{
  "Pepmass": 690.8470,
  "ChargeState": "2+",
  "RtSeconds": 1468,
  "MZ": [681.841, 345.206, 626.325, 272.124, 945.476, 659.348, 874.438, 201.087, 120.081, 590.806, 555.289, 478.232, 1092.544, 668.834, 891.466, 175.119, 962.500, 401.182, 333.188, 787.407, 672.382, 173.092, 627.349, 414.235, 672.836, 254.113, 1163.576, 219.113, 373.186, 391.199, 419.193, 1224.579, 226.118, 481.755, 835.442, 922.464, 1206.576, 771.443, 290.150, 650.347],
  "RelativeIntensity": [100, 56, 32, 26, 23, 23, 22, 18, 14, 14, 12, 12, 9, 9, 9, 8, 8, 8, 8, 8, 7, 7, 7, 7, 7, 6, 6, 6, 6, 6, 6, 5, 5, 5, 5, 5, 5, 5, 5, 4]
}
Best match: EAAFASDSLRTGR
P(correct): 99%
PTMs: none; Intensity explained: 81%; Bond coverage: 8 of 12; Order not shown by the fragments: S6-D7, S8-R10, T11-G12
What each peak is: {"120.081": "Imm-F", "173.092": "a2", "175.119": "y1", "201.087": "b2", "219.113": "int. AF", "254.113": "b3-H2O", "272.124": "b3", "290.150": "int. AAF", "333.188": "y3", "345.206": "y6++", "391.199": "a4", "401.182": "b4-H2O", "419.193": "b4", "481.755": "y9++", "555.289": "y10++", "590.806": "y11++", "626.325": "y12++", "672.382": "y6-NH3", "681.841": "prec-H2O++", "787.407": "y7-NH3", "874.438": "y8-NH3", "891.466": "y8", "945.476": "y9-NH3", "962.500": "y9", "1092.544": "y10-NH3", "1163.576": "y11-NH3", "1206.576": "b12"}

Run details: The sample: run type: standard. Fragmentation was carried out by HCD. Origin: chemical peptide synthesis.